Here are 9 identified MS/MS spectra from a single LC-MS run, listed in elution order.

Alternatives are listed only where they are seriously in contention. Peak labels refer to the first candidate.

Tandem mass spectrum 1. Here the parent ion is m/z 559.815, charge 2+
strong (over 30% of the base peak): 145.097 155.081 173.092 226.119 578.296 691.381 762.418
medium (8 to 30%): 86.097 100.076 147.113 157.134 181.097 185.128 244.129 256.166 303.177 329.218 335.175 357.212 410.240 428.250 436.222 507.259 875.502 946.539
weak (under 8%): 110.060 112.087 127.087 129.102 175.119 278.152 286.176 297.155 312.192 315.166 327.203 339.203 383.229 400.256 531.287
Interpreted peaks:
86.097	L/I immonium
129.102	y1-H2O
145.097	a2
147.113	y1
155.081	b2-H2O
157.134	internal-AL-CO
173.092	b2
185.128	internal-AL
226.119	b3-H2O
244.129	b3
256.166	internal-ALA
278.152	y2
286.176	internal-TAL
327.203	internal-ALAA
329.218	a4
335.175	y3
339.203	b4-H2O
357.212	b4
400.256	a5
410.240	b5-H2O
428.250	b5
436.222	y4
507.259	y5
578.296	y6
691.381	y7
762.418	y8
875.502	y9
946.539	y10
ID: ATALALAATGMK
Confidence in the match: high, 99%

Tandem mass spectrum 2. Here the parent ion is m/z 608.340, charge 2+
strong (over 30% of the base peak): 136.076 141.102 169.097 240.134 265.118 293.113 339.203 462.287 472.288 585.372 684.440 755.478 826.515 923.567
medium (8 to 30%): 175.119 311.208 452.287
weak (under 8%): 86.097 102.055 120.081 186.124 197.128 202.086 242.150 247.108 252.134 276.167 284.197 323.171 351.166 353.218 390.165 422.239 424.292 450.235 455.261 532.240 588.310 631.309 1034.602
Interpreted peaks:
86.097	L/I immonium
102.055	E immonium
136.076	Y immonium
141.102	internal-PA-CO
169.097	internal-PA
175.119	y1
197.128	internal-PV
240.134	internal-PAA
242.150	internal-AAV
265.118	a2
276.167	y2
284.197	internal-AVL
293.113	b2
339.203	internal-PAAV
390.165	b3
452.287	internal-PAAVL
455.261	y4-NH3
462.287	y9²⁺
472.288	y4
532.240	b5
585.372	y5
631.309	b6
684.440	y6
755.478	y7
826.515	y8
923.567	y9
1034.602	y10-H2O
ID: YEPAAVLPVTR
Confidence in the match: high, 99%

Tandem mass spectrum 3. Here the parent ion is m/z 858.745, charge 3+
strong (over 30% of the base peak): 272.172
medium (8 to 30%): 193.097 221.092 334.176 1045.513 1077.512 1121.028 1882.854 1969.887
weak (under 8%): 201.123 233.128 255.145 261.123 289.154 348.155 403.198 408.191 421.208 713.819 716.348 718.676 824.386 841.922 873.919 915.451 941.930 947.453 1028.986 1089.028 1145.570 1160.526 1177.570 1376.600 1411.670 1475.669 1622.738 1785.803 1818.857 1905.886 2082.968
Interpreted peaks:
193.097	a2
201.123	internal-IS
221.092	b2
233.128	internal-PY-CO
255.145	y2-NH3
261.123	internal-PY
272.172	y2
334.176	b3
348.155	internal-SPY
403.198	b4-H2O
408.191	internal-PYF
421.208	b4
716.348	y12²⁺
824.386	y14²⁺
841.922	y15-CH4SO²⁺
873.919	y15²⁺
915.451	y16-CH4SO²⁺
947.453	y16²⁺
1028.986	y17²⁺
1045.513	y18-CH4SO²⁺
1077.512	y18²⁺
1089.028	y19-CH4SO²⁺
1121.028	y19²⁺
1145.570	y20-CH4SO²⁺
1177.570	y20²⁺
ID: GYISPYFVTDAERM(+15.99)EAVLEDPR
Confidence in the match: fairly high, 90%

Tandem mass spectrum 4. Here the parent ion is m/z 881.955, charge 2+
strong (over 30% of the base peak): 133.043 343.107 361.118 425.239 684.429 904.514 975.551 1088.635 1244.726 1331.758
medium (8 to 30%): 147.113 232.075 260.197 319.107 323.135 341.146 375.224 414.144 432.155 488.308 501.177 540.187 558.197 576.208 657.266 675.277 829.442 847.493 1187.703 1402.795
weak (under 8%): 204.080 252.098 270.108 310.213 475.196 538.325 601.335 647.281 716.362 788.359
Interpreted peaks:
133.043	C(cam) immonium
147.113	y1
204.080	internal-AC(+57.02)-CO
232.075	internal-AC(+57.02)
260.197	y2
310.213	internal-PVI
319.107	internal-C(+57.02)AS
343.107	b3-H2O
361.118	b3
375.224	y3
414.144	b4-H2O
425.239	internal-PVID
432.155	b4
488.308	y4
501.177	b5-H2O
538.325	internal-PVIDL
558.197	b6-H2O
576.208	b6
647.281	a7
657.266	b7-H2O
675.277	b7
684.429	y6
788.359	b8
847.493	y7
904.514	y8
975.551	y9
1088.635	y10
1187.703	y11
1244.726	y12
1331.758	y13
1402.795	y14
ID: EAC(+57.02)ASGVLAGYPVIDLK
Confidence in the match: high, 99%

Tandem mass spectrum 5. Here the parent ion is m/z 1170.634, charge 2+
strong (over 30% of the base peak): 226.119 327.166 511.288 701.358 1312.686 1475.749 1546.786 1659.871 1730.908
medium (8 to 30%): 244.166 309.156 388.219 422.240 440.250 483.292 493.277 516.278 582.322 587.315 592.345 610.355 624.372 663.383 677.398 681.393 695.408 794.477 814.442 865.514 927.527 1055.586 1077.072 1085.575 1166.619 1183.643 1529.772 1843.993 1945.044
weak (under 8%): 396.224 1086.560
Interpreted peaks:
226.119	internal-PQ
244.166	y2
309.156	internal-PQT-H2O
327.166	internal-PQT
388.219	y4
396.224	b4
440.250	internal-PQTL
483.292	internal-QQLI
511.288	internal-PQTLA
516.278	y5
587.315	y6
592.345	b6-H2O
610.355	b6
624.372	internal-PQTLAI
663.383	b7-H2O
681.393	b7
701.358	y7
794.477	b8
814.442	y8
865.514	b9
927.527	y9
1055.586	y10
1077.072	y20-NH3²⁺
1085.575	y20²⁺
1166.619	y11-NH3
1183.643	y11
1312.686	y12
1475.749	y13
1529.772	y14-NH3
1546.786	y14
1659.871	y15
1730.908	y16
1843.993	y17
1945.044	y18
ID: VAPQTLAIAYEQQLINAQGSPK
Confidence in the match: high, 99%

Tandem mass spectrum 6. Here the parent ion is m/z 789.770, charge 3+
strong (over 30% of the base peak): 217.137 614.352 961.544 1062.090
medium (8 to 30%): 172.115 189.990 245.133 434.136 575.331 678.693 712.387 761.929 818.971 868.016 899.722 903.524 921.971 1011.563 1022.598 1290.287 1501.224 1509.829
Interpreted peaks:
217.137	a2
245.133	b2
614.352	y5
761.929	y13²⁺
868.016	y15²⁺
903.524	y16²⁺
1011.563	y18²⁺
1062.090	y19²⁺
ID: MLTTDAVLTVLRPVQDPELQK
Confidence in the match: fairly high, 90%

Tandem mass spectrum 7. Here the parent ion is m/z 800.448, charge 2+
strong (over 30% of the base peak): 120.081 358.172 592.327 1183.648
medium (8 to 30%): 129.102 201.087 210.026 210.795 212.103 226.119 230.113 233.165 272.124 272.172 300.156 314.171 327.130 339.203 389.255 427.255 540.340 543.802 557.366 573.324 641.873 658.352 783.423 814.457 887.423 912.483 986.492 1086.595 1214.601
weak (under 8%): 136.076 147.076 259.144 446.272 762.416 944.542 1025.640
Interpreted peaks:
120.081	F immonium
129.102	a2
226.119	internal-PQ
272.172	y2
543.802	y9²⁺
592.327	y10²⁺
762.416	y6
1086.595	y9
1183.648	y10
ID: VGFIPPQVLFTEPR
Confidence in the match: fairly high, 90%

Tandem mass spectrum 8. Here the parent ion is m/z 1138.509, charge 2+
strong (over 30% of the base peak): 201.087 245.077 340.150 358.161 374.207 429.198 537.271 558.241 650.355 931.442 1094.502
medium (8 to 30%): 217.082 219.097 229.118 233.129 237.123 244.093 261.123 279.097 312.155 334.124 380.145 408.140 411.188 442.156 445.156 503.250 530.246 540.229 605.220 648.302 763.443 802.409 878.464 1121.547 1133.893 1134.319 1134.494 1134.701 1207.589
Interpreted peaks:
201.087	y2-H2O
217.082	a2
219.097	y2
229.118	internal-DL
233.129	internal-PY-CO
244.093	internal-NE
245.077	b2
261.123	internal-PY
279.097	internal-YD
334.124	y3
340.150	b3-H2O
358.161	b3
374.207	internal-PYL
380.145	internal-TYD
408.140	internal-YDE
411.188	b4-H2O
429.198	b4
503.250	internal-EPYL
530.246	a5
537.271	internal-PYLY
540.229	b5-H2O
558.241	b5
650.355	internal-PYLYL
763.443	internal-PYLYLL
931.442	b8
1094.502	b9
1207.589	b10
ID: EDLAEPYLYLLDNETYDEA
Confidence in the match: high, 99%

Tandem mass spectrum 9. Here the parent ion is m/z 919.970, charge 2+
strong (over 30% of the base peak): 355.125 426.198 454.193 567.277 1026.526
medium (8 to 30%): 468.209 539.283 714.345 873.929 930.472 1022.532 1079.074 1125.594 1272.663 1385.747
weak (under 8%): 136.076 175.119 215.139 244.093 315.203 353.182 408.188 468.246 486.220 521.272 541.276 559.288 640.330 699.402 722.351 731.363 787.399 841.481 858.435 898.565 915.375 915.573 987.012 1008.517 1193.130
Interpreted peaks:
136.076	Y immonium
244.093	internal-GAD
355.125	b4
426.198	a5
454.193	b5
468.246	y4
521.272	y5-H2O
539.283	y5
559.288	internal-PAAFTA
567.277	b6
640.330	y6
714.345	b7
787.399	y7
858.435	y8
1008.517	y10-H2O
1026.526	y10
1125.594	y11
1272.663	y12
1385.747	y13
ID: (-17.03)-QGADVLFVPAAFTAYTGK
Confidence in the match: high, 99%

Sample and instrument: The sample was taken from Synechocystis sp. PCC 6803 substr. GT-I. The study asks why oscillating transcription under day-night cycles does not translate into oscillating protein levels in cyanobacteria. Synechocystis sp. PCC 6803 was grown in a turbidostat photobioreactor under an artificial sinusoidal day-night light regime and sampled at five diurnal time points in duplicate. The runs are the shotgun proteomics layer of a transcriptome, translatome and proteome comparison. The sample: strain: PCC 6803 substrain GT-I; material: cells; medium: BG-11; setting: turbidostat photobioreactor, artificial day-night light regime, 7% CO2. Digested with trypsin. Fragmentation: HCD; instrument: Q Exactive HF.